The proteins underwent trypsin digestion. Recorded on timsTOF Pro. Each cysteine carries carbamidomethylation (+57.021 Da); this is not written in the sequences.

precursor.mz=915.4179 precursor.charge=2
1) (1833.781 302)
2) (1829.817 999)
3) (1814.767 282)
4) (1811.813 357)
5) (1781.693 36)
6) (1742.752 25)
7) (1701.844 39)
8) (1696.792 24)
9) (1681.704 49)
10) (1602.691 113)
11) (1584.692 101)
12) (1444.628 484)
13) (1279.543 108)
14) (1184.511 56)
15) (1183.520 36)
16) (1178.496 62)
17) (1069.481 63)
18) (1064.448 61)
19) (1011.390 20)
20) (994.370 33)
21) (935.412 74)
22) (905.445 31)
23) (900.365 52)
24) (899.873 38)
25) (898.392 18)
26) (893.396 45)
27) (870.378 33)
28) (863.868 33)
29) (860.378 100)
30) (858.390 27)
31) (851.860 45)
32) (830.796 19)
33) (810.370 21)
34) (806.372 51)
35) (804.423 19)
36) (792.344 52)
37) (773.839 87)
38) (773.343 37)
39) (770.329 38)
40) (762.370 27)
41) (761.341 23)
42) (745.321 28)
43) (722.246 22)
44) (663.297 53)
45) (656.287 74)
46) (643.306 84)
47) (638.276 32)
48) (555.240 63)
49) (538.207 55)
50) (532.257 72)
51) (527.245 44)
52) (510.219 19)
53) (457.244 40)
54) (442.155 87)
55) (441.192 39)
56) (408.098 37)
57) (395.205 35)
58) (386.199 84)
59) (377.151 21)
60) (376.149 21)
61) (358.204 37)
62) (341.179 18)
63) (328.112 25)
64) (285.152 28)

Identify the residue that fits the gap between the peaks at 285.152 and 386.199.
The gap comes to 101.047. The residue that fits is threonine (T), residue mass 101.048.

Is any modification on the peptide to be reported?
No.

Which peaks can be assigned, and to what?
* 395.205 = y3 +YGR
* 532.257 = y4 +H
* 663.297 = y5 +M
* 762.370 = y6 +V
* 1069.481 = y9 +YGS
* 1184.511 = y10 +D
* 1444.628 = y12 +PY
* 773.343 = y13++ +T
* 1602.691 = y14 +G
* 858.390 = y15++ +L
* 285.152 = b3 +NLG
* 386.199 = b4 +T
* 761.341 = b7 +PYD
* 1584.692 = y14-H2O
* 358.204 = a4
* 1829.817 = precursor
* 376.149 = int. PYD
* 442.155 = int. YDY

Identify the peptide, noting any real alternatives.
NLGTPYDYGSVMHYGR
Probability: 0.99
Other possibilities: n/a

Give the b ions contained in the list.
b3, b4 and b7.

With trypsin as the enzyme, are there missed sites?
None.